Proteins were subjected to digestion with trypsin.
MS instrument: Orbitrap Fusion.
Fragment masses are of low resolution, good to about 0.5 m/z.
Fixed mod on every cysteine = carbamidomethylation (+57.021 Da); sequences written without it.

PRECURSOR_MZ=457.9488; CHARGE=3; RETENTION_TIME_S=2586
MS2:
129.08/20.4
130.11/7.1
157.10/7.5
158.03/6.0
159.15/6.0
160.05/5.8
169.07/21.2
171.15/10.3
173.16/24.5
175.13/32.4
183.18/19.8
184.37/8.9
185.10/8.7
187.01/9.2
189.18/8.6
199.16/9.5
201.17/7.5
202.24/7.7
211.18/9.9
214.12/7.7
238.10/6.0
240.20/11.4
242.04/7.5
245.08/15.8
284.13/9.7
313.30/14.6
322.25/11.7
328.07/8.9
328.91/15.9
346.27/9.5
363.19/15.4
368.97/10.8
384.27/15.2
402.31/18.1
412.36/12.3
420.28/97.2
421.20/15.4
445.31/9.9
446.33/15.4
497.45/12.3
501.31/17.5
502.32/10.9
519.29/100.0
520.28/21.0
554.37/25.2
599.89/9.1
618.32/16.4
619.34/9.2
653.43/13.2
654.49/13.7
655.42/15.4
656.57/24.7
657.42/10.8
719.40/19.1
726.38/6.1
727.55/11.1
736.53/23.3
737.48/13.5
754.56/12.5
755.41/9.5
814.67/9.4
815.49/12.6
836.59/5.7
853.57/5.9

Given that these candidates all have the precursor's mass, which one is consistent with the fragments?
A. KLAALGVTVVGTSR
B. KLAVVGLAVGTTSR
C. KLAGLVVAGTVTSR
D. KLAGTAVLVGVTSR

Candidate A, KLAALGVTVVGTSR. In terms of matched b and y ions, the counts are 15 for A, 8 for B, 8 for C and 10 for D.

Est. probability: 0.99
Explained peaks: {"175.13": "y_1", "214.12": "a_2", "245.08": "y_2-NH3", "313.30": "b_3", "363.19": "y_3", "384.27": "b_4", "420.28": "y_4", "421.20": "y_4 iso1", "497.45": "b_5", "501.31": "y_5-H2O", "519.29": "y_5", "520.28": "y_5 iso1", "554.37": "b_6", "618.32": "y_6", "653.43": "b_7", "719.40": "y_7", "754.56": "b_8", "836.59": "b_9-NH3", "853.57": "b_9"}